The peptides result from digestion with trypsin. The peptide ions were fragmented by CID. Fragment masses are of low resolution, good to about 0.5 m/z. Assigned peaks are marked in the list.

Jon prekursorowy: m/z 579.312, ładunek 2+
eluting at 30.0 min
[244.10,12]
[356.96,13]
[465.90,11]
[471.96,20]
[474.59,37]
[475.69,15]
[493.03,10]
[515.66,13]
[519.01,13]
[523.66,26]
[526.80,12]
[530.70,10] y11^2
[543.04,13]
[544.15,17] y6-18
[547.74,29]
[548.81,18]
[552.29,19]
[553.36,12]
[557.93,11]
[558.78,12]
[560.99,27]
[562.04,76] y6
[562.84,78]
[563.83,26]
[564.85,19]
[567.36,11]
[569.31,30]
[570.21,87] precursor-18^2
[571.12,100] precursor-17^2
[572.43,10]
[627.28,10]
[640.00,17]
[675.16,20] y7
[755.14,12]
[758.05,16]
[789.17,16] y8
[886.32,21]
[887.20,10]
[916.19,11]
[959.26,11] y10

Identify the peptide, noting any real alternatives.
PTAVNLSDAAAK
Conf.: 99%

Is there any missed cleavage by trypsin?
No site was missed.

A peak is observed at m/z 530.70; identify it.
m/z 530.70 is identified as y11^2, representing the last 11 residues (TAVNLSDAAAK), charge 2+.

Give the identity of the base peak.
You are looking at precursor-17^2 at m/z 571.12, which corresponds to the whole peptide after loss of ammonia.